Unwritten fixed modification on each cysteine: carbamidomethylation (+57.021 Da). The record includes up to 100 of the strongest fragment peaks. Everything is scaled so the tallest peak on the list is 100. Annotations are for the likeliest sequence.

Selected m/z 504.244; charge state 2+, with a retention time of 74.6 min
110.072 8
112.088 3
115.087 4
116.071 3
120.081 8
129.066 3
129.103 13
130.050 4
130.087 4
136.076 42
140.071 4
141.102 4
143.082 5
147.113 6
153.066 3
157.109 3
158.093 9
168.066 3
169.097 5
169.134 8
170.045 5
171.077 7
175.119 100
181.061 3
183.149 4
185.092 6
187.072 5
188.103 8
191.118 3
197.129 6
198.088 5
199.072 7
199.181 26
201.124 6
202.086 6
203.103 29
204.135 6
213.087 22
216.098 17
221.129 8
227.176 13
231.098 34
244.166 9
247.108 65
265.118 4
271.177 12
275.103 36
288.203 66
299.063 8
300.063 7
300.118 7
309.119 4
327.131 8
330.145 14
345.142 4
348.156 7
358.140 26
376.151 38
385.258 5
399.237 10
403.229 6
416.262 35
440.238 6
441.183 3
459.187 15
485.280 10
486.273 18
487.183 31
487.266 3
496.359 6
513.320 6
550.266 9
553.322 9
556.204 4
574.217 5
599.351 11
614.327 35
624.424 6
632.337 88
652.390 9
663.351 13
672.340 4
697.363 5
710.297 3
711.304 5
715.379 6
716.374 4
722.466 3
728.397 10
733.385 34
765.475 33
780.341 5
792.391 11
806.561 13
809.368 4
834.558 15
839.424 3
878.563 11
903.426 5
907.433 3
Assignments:
mz,ion
112.09,immonium R-NH3
136.08,immonium Y
157.11,y1-H2O
158.09,y1-NH3
175.12,y1
188.10,internal SQ-CO
198.09,internal SQ-H2O
203.10,internal TE-CO
213.09,internal TE-H2O
216.10,internal SQ
231.10,internal TE
247.11,a2
265.12,internal YT
271.18,y2-NH3
275.10,b2
288.20,y2
327.13,internal ESQ-H2O
345.14,internal ESQ
348.16,a3
358.14,b3-H2O
376.15,b3
399.24,y3-NH3
416.26,y3
485.28,y4-H2O
486.27,y4-NH3
487.18,b4-H2O
574.22,b5-H2O
614.33,y5-H2O
632.34,y5
715.38,y6-H2O
733.39,y6
Assignment: (-17.03)-QYTESQLR [very strong, 99%]
Modifications: cyclisation to pyroglutamate on the N-terminus
Molecular formula: C43H66N12O16
Theoretical neutral mass: 1006.4720 Da
Matched intensity: 62%
Bonds covered: 5 of 7
Protein match: TP53-binding protein 1 (TP53BP1, Q12888)
Organism: Homo sapiens
Order not shown by the fragments: Q1-Y2, E4-S5

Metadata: The sample material stems from Homo sapiens. Sample details: strain: HEK293T; material: cells; method: Q Exactive, data-dependent MS/MS. The proteins were cleaved with trypsin. Fragment ions were generated by HCD.